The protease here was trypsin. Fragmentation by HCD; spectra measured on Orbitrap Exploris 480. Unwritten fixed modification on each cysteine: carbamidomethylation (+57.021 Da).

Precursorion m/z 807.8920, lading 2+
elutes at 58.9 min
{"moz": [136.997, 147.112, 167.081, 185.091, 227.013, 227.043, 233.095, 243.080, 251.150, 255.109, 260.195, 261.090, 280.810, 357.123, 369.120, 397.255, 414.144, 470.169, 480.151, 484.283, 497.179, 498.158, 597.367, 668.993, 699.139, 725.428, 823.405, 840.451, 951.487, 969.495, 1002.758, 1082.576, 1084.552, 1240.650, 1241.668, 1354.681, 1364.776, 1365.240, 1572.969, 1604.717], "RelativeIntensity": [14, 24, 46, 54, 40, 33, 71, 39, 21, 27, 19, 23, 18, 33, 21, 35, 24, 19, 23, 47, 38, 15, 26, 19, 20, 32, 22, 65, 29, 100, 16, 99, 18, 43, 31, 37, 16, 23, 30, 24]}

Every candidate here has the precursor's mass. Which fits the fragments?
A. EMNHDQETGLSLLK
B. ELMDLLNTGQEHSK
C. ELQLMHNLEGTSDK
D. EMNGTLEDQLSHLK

Answer D: EMNGTLEDQLSHLK. Matching the b and y ions to the spectrum gives 5 for A, 1 for B, 2 for C and 12 for D.

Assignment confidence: 99%
Identified fragments: 147.112 [y1] | 233.095 [a2] | 243.080 [b2-H2O] | 251.150 [internal-HL] | 260.195 [y2] | 261.090 [b2] | 357.123 [b3-H2O] | 397.255 [y3] | 414.144 [b4-H2O] | 484.283 [y4] | 597.367 [y5] | 725.428 [y6] | 840.451 [y7] | 951.487 [y8-H2O] | 969.495 [y8] | 1082.576 [y9] | 1240.650 [y11] | 1354.681 [y12]